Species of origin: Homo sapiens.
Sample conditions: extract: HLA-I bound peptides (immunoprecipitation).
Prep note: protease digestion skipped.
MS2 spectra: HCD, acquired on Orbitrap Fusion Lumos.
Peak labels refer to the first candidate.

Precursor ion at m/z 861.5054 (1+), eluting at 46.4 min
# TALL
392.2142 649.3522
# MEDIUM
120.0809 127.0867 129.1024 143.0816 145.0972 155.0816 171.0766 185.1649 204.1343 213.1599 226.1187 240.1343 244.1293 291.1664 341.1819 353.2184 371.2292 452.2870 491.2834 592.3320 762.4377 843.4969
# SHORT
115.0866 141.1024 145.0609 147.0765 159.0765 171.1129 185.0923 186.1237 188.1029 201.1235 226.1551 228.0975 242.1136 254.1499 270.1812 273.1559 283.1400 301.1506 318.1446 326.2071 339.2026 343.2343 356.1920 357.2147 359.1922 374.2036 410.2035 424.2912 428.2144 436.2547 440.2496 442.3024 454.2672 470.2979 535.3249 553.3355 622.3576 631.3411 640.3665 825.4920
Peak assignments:
m/z 204.13: y2 +GK
m/z 291.17: y3 +S
m/z 392.21: y4 +T
m/z 491.28: y5 +V
m/z 592.33: y6 +T
m/z 649.35: y7 +G
m/z 762.44: y8 +I
m/z 213.16: b2 +VI
m/z 270.18: b3 +G
m/z 371.23: b4 +T
m/z 470.30: b5 +V
m/z 129.10: y1-H2O
m/z 186.12: y2-H2O
m/z 273.16: y3-H2O
m/z 374.20: y4-H2O
m/z 631.34: y7-H2O
m/z 353.22: b4-H2O
m/z 452.29: b5-H2O
m/z 553.34: b6-H2O
m/z 640.37: b7-H2O
m/z 185.16: a2
m/z 343.23: a4
m/z 442.30: a5
m/z 843.50: prec-H2O
m/z 145.06: SG internal
m/z 159.08: GT internal
m/z 171.11: IG internal
m/z 201.12: TV internal
m/z 359.19: GTVT internal
Match: VIGTVTSGK (0.99)
Calculated mass: 860.4967 Da
Error: +1.6 ppm
Matched intensity: 59%
Bonds covered: 7 of 8
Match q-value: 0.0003
Protein match: Antithrombin-III (SERPINC1, P01008)
Location: 5-13
Residues whose order the peaks leave open: G8-K9